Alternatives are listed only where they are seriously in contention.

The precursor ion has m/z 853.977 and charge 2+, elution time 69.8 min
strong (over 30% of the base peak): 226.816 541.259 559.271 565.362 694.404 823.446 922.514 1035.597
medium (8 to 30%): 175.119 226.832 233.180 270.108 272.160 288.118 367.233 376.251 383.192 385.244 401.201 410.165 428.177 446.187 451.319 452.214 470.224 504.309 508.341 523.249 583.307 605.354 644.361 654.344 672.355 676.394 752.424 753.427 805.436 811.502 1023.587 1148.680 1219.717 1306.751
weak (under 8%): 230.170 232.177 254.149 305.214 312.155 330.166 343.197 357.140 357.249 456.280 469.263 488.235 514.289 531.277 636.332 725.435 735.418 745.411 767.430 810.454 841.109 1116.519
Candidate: ASEISALIVEEGGK(+304.21)
Reliability: 0.99
Mods: a TMTpro tag on K14 | Intensity explained: 66% | Cleavages seen: 11 of 13 | Residues whose order the peaks leave open: A1-E3
Fragment assignments: 451.319: y1; 508.341: y2; 565.362: y3; 694.404: y4; 823.446: y5; 922.514: y6; 1035.597: y7; 1148.680: y8; 1219.717: y9; 1306.751: y10; 288.118: b3; 401.201: b4; 488.235: b5; 559.271: b6; 672.355: b7; 676.394: y4-H2O; 805.436: y5-H2O; 270.108: b3-H2O; 383.192: b4-H2O; 470.224: b5-H2O; 541.259: b6-H2O; 654.344: b7-H2O; 767.430: b8-H2O; 531.277: a6; 644.361: a7; 254.149: ISA-H2O internal; 272.160: ISA internal; 312.155: SEI-H2O internal; 330.166: SEI internal; 385.244: ISAL internal; 305.214: whole tag

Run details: Digestion enzyme: trypsin. Measured on Orbitrap Fusion Lumos.